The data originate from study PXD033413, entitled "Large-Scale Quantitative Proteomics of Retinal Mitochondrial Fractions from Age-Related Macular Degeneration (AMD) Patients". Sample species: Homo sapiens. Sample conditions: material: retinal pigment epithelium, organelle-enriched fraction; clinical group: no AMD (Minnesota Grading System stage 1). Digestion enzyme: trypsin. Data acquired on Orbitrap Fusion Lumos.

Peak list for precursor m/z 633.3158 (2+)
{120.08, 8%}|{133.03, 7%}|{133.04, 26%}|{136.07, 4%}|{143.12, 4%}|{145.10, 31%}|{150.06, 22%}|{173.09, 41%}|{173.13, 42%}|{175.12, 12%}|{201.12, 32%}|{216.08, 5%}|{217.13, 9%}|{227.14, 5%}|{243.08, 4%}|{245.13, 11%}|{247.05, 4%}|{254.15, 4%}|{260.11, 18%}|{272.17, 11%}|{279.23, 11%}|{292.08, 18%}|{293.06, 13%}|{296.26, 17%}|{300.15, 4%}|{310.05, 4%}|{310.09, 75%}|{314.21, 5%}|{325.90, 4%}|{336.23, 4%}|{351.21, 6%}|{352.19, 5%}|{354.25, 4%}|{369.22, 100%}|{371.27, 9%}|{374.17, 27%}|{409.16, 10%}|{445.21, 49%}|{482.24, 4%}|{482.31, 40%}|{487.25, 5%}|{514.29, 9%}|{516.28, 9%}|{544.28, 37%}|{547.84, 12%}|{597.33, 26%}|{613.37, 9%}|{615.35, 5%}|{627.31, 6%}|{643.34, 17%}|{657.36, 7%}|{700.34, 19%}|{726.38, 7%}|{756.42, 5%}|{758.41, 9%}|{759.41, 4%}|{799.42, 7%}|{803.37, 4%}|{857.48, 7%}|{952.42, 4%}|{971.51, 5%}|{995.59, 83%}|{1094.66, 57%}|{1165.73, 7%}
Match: SILPFEAVVC[+57.0215]M
Confidence in the match: 99%
Modifications: carbamidomethylation on C10; Monoisotopic mass: 1264.6196 Da; Mass error: -2.0 ppm; Backbone bonds with an ion: 6 of 10; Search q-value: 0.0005; Protein match: Retinol dehydrogenase 10 (RDH10, Q8IZV5); Location: 301-311; Precursor neutral mass: 1264.617 Da; Termini: one end was not made by the enzyme; Residues the ladder does not order: S1-I2, P4-A7
Labelled peaks:
mz,ion
150.06,y1
310.09,y2
409.16,y3
952.42,y8
201.12,b2
314.21,b3
758.41,b7
857.48,b8
292.08,y2-18
173.13,a2
300.15,internal EAV
374.17,internal PFE
445.21,internal PFEA
487.25,internal LPFE
544.28,internal PFEAV
643.34,internal PFEAVV
120.08,imm F
133.04,imm C(cam)